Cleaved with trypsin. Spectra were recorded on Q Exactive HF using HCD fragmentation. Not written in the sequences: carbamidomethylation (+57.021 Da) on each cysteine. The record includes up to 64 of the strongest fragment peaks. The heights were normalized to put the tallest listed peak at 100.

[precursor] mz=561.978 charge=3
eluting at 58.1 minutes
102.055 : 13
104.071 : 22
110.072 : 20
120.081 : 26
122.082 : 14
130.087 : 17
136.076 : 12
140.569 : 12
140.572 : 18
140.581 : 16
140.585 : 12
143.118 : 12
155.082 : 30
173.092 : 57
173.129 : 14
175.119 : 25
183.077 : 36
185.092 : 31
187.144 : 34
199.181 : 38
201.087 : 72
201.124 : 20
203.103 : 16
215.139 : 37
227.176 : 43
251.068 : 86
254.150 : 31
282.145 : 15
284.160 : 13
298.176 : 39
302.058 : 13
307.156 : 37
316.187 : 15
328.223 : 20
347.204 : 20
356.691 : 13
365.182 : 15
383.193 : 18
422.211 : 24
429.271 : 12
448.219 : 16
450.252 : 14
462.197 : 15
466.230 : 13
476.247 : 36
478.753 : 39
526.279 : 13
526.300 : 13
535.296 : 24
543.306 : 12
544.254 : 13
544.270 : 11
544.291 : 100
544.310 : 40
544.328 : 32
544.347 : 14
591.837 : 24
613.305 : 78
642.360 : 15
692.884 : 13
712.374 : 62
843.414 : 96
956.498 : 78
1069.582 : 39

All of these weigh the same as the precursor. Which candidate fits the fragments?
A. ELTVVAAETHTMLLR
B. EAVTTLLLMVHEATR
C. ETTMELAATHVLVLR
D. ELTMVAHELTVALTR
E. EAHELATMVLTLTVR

B

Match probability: 99%
Marked peaks: 102.055 (a1), 110.072 (imm H), 173.092 (a2), 173.129 (int(VT-CO)), 175.119 (y1), 183.077 (b2-H2O), 185.092 (int(TT-H2O)), 187.144 (int(TL-CO)), 199.181 (int(LL-CO)), 201.087 (b2), 201.124 (int(VT)), 203.103 (int(TT)), 215.139 (int(TL)), 227.176 (int(LL)), 282.145 (b3-H2O), 298.176 (int(TTL-H2O)), 307.156 (y5²⁺), 316.187 (int(TTL)), 328.223 (int(TLL)), 347.204 (y3), 356.691 (y6²⁺), 383.193 (b4-H2O), 422.211 (y7²⁺), 429.271 (int(TTLL)), 476.247 (y4), 478.753 (y8²⁺), 535.296 (y9²⁺), 591.837 (y10²⁺), 613.305 (y5), 642.360 (y11²⁺), 692.884 (y12²⁺), 712.374 (y6), 843.414 (y7), 956.498 (y8), 1069.582 (y9)